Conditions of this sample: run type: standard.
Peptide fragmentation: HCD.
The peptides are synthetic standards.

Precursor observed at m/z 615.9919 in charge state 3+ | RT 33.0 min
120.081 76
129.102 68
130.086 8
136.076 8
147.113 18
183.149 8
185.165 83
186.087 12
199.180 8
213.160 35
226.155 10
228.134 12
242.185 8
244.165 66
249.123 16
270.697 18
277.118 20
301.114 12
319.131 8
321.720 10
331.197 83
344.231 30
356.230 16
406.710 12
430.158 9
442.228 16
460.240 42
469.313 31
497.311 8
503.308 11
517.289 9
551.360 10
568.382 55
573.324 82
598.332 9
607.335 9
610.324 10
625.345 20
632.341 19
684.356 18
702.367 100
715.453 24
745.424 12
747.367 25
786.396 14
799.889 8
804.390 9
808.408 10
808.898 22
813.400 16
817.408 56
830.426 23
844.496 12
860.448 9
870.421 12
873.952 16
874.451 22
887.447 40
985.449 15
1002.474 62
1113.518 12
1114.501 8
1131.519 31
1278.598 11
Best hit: VLKQVFEDGQELESPK (confident)
Modifications: none; Formula: C82H132N20O28; Calculated monoisotopic mass: 1844.9520 Da; Bonds covered: 14 of 15; Observed mass: 1844.954 Da
Explained peaks: {"120.081": "F immonium", "129.102": "y1-H2O", "130.086": "y1-NH3", "147.113": "y1", "185.165": "a2", "186.087": "internal-GQ", "213.160": "b2", "226.155": "b4-H2O++", "228.134": "internal-QV", "242.185": "internal-LK", "244.165": "y2", "249.123": "internal-FE-CO", "277.118": "internal-FE", "301.114": "internal-DGQ", "331.197": "y3", "356.230": "internal-KQV", "406.710": "y7-H2O++", "430.158": "internal-EDGQ", "442.228": "y4-H2O", "460.240": "y4", "469.313": "b4", "551.360": "b5-NH3", "568.382": "b5", "573.324": "y5", "684.356": "y6-H2O", "702.367": "y6", "715.453": "b6", "808.408": "y14-H2O++", "808.898": "y14-NH3++", "813.400": "y7-NH3", "817.408": "y14++", "830.426": "y7", "844.496": "b7", "870.421": "y8-NH3", "873.952": "y15++", "874.451": "y15++ 13C", "887.447": "y8", "985.449": "y9-NH3", "1002.474": "y9", "1131.519": "y10"}